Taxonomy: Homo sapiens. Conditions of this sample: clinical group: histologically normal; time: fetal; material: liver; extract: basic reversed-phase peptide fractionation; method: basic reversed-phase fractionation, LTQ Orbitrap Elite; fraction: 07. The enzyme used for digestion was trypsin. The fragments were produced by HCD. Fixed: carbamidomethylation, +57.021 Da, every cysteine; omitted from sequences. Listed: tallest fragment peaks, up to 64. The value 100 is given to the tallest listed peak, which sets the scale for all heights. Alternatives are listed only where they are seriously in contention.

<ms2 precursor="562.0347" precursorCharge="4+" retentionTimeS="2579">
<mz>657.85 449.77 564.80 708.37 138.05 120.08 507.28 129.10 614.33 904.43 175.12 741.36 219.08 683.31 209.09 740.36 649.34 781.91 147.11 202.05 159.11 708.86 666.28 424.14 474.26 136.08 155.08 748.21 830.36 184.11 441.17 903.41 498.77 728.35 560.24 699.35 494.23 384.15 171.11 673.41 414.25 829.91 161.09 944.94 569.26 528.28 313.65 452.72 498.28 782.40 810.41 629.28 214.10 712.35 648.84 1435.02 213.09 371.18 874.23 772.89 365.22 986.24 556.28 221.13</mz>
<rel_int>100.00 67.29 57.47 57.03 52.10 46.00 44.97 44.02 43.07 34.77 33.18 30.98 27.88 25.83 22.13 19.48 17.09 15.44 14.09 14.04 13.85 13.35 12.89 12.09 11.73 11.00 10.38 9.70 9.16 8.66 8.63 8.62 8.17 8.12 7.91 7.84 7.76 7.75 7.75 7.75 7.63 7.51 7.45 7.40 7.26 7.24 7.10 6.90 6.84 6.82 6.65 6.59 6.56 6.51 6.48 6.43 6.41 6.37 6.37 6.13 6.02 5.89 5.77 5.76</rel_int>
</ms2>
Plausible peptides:
#1 NKPDNGGFTSVDDAHFLVRR (confident, 98%)
Molecular formula: C97H149N31O31; Protein's organism: Homo sapiens; Observed mass: 2244.110 Da
Identified fragments: 120.08: F immonium | 175.12: y1 | 213.09: int. PD | 313.65: b6++ | 384.15: int. PDNG | 414.25: y6++ | 441.17: int. PDNGG | 449.77: y7++ | 498.28: y8-H2O++ | 498.77: y8-NH3++ | 507.28: y8++ | 556.28: y9-NH3++ | 564.80: y9++ | 569.26: b5 | 614.33: y10++ | 648.84: y11-H2O++ | 649.34: y11-NH3++ | 657.85: y11++ | 666.28: b7-NH3 | 673.41: y5-NH3 | 683.31: b7 | 708.37: y12++ | 781.91: y13++